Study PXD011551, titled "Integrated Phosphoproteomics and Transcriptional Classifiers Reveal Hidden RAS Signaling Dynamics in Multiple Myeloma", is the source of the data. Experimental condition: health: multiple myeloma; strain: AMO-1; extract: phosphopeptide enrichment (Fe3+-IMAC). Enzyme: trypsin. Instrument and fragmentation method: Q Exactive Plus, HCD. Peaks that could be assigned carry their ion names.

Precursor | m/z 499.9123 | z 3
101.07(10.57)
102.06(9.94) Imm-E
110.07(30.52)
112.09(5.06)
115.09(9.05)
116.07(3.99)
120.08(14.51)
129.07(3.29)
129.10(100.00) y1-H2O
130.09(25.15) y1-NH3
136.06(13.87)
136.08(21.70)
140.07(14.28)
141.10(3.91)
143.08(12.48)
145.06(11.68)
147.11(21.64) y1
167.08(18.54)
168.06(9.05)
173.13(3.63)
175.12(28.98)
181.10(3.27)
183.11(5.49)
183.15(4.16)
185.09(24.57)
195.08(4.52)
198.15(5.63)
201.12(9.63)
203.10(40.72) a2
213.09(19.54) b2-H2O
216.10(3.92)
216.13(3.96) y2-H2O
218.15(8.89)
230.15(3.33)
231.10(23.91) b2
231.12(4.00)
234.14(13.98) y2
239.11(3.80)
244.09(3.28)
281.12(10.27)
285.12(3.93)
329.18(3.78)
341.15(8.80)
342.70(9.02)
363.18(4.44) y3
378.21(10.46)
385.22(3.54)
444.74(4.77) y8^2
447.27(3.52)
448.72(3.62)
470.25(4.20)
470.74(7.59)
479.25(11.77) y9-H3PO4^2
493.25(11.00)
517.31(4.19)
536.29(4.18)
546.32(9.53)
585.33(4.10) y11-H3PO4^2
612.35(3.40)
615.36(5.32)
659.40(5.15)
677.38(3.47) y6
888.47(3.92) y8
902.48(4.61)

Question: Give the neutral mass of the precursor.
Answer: 1496.715 Da, found by subtracting 1.00728 from the m/z and multiplying the difference by 3.

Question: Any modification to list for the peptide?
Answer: Yes. What should be reported: phosphorylation on S5.

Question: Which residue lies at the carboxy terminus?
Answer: K (lysine).

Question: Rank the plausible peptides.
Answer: TEVLS(ph)PNSKVESK
Confidence in the match: high, 99%

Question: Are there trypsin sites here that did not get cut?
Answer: After K9; 1 in total.

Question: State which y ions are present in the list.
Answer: y1, y2, y3, y6 and y8.